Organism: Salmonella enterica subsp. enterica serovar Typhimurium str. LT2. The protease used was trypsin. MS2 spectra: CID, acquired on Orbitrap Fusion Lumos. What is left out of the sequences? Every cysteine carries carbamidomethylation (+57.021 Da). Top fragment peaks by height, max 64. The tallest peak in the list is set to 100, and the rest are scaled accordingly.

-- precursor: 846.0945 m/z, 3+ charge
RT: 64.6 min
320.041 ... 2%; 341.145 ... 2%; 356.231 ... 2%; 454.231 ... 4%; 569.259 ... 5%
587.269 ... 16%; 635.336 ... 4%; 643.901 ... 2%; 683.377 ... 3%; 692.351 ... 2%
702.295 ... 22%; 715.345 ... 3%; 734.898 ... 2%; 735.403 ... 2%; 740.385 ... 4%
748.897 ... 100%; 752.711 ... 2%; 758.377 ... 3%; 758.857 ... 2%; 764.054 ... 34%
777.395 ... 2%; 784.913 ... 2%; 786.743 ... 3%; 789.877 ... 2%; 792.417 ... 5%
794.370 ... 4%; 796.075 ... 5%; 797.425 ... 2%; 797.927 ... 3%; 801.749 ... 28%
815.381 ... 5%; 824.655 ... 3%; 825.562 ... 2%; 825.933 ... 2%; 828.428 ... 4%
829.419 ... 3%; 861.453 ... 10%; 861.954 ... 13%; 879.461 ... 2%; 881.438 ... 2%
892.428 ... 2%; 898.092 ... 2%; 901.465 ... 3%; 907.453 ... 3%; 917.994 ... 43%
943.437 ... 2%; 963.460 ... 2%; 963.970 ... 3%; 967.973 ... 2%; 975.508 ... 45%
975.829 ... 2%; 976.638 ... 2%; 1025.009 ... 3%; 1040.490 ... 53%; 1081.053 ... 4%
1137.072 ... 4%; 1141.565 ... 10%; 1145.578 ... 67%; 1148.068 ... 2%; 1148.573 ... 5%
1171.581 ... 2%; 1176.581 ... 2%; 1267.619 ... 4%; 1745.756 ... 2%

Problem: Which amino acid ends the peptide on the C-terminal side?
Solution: It is aspartate (D).

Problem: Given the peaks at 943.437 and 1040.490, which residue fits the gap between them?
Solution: The match is proline (P): gap 97.053, residue mass 97.053.

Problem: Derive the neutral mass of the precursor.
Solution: The expression (m/z − 1.00728) × 3 evaluates to 2535.262 Da.

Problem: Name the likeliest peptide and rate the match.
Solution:
#1 LQGERWEEIKNIPGALDPNEID	almost certain, 99%

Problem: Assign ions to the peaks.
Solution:
341.145: PNE internal
356.231: IKN internal
454.231: PNEI internal
569.259: y(5)-18
587.269: y(5)
635.336: b(10)^2
692.351: b(11)^2
702.295: y(6)
740.385: b(12)-17^2
748.897: b(12)^2
797.425: b(13)^2
797.927: b(13)^2 M+1
815.381: y(7)
825.933: b(14)^2
861.453: b(15)^2
861.954: b(15)^2 M+1
917.994: b(16)^2
943.437: y(9)
967.973: y(17)-18^2
975.508: b(17)^2
1040.490: y(10)
1081.053: b(19)^2
1137.072: b(20)-17^2
1141.565: b(9)
1145.578: b(20)^2
1148.068: y(20)^2
1148.573: y(20)^2 M+1
1267.619: y(12)

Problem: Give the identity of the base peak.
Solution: The peak at m/z 748.897 is assigned to b(12)^2, which represents the first 12 residues (LQGERWEEIKNI), charge 2+.

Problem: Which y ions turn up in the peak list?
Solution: y5, y6, y7, y9, y10, y12 and y20.